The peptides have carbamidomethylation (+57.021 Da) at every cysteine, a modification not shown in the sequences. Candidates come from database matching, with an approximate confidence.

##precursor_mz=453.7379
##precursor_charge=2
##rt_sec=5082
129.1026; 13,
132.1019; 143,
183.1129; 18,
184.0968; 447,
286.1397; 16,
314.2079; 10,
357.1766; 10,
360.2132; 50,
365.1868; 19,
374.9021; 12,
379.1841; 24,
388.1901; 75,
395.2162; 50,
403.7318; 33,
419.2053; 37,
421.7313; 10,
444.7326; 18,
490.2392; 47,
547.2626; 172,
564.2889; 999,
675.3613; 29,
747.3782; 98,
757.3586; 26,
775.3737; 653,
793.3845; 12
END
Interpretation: RFDAGK(succ)I [high]
Formula: C40H63N11O13 | Theoretical neutral mass: 905.4607 Da | Precursor error: +0.6 ppm | Explained intensity: 45% | Backbone bonds with an ion: 4 of 6 | Source protein: Superoxide dismutase [Mn], mitochondrial (SOD2, P00447) | Measured neutral mass: 905.461 Da
What each peak is: 132.10 [y_1], 286.14 [int. GK(succ)], 357.18 [int. AGK(succ)], 360.21 [y_2], 379.18 [b_6-H2O++], 388.19 [b_6++], 419.21 [b_3], 444.73 [precursor-H2O++], 490.24 [b_4], 547.26 [b_5], 747.38 [a_6], 757.36 [b_6-H2O], 775.37 [b_6]

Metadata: Source organism: Saccharomyces cerevisiae. Recorded for this sample: material: mitochondria (mitoplasts); genotype: wild type; extract: anti-succinyllysine enrichment. The enzyme used for digestion was trypsin. Fragmentation: HCD; instrument: LTQ Orbitrap Elite.